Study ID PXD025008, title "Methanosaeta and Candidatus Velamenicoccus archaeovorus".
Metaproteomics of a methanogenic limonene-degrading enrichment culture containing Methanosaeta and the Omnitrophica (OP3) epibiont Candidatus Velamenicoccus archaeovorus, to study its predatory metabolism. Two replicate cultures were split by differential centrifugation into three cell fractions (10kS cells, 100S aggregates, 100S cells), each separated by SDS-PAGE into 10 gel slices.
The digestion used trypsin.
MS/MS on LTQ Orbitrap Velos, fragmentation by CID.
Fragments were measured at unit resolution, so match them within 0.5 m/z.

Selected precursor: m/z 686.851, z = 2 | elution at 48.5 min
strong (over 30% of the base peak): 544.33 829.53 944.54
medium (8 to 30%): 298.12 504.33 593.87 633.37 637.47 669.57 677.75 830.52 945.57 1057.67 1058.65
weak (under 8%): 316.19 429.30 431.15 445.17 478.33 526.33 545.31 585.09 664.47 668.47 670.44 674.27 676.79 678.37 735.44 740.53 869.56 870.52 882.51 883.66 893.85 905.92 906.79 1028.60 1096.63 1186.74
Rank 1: VSELDPVESLER
Reliability: 99%
Modified residues: none
Molecular formula: C58H97N15O23
Calculated mass: 1371.6882 Da
Backbone bonds with an ion: 7 of 11
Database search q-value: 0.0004
Residues whose order the peaks leave open: P6-V7, S9-R12
Peak identities: 829.53 -> y7; 944.54 -> y8; 544.33 -> b5; 830.52 -> y7 iso1; 945.57 -> y8 iso1; 1057.67 -> y9; 677.75 -> precursor-H2O^2; 593.87 -> y10^2; 504.33 -> y4; 637.47 -> y11^2; 633.37 -> y5; 1058.65 -> y9 iso1; 298.12 -> b3-H2O; 869.56 -> b8; 429.30 -> b4; 526.33 -> b5-H2O; 740.53 -> b7; 1186.74 -> y10; 545.31 -> b5 iso1; 316.19 -> b3; 870.52 -> b8 iso1